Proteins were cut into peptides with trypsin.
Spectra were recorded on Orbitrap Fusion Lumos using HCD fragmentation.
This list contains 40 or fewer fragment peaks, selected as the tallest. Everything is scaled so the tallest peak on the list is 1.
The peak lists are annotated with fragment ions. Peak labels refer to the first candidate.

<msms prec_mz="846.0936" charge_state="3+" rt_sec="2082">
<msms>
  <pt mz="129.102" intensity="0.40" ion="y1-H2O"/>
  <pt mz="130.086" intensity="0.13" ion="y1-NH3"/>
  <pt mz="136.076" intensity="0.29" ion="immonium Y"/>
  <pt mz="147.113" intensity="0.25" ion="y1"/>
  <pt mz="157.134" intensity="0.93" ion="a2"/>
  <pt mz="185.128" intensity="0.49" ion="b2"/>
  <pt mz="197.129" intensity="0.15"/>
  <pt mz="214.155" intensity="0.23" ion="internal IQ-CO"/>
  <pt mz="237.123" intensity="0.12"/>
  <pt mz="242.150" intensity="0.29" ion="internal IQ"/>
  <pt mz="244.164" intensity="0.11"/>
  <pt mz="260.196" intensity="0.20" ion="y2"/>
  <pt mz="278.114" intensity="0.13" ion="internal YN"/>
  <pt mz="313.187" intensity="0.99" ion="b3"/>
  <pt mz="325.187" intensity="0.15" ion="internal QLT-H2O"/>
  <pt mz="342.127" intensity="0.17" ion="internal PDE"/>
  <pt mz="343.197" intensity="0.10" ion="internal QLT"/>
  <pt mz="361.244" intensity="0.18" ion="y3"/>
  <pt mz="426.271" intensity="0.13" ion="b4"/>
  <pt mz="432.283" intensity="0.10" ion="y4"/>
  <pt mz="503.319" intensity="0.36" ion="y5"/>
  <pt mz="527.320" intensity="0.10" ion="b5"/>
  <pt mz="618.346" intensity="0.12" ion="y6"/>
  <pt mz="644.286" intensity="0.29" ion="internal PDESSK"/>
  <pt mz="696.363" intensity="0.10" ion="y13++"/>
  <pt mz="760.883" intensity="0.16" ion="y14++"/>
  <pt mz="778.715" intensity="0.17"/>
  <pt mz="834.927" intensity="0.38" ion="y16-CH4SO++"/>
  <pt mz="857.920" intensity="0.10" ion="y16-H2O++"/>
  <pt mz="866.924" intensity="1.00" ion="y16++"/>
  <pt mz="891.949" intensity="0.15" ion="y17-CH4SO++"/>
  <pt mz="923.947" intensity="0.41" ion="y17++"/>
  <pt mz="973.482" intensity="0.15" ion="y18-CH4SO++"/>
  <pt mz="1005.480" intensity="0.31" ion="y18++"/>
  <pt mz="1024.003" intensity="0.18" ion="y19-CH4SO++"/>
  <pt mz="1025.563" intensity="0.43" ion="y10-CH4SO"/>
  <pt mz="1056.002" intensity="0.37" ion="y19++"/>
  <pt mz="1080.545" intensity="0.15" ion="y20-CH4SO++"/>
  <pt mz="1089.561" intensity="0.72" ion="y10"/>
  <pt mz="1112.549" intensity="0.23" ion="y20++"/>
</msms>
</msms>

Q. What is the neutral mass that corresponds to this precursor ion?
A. 2535.259 Da, obtained as 3 × (m/z − 1.00728).

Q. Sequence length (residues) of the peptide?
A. Residue count: 23.

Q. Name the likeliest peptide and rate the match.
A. AIQLTYNPDESSKPNM[Oxidation]IDAATLK, confident, 99%